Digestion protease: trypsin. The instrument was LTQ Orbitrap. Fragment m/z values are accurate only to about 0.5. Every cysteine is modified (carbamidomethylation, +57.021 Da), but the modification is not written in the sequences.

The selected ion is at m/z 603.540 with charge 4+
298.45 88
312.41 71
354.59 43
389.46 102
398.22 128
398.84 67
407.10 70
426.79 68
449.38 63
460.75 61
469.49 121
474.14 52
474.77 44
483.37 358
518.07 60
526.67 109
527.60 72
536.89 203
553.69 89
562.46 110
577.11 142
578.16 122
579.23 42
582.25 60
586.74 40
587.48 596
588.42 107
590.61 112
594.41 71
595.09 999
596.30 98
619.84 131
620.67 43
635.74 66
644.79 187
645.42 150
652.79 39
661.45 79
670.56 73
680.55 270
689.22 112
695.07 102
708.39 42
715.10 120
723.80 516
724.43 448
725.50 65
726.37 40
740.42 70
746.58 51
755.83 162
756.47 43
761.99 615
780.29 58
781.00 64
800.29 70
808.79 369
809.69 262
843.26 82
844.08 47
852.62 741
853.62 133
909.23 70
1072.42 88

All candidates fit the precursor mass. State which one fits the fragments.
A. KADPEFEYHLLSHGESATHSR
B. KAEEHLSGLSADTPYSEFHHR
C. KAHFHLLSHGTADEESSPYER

B (KAEEHLSGLSADTPYSEFHHR).

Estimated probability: 99%
Assigned peaks: 449.38 is y3, 1072.42 is y8, 536.89 is y8^2, 587.48 is y9^2, 644.79 is y10^2, 680.55 is y11^2, 723.80 is y12^2, 780.29 is y13^2, 808.79 is y14^2, 852.62 is y15^2, 909.23 is y16^2, 761.99 is y20^3, 595.09 is b5, 708.39 is b6, 398.22 is b7^2, 426.79 is b8^2, 526.67 is b10^2, 562.46 is b11^2, 619.84 is b12^2, 670.56 is b13^2, 483.37 is b9^2 or y12^3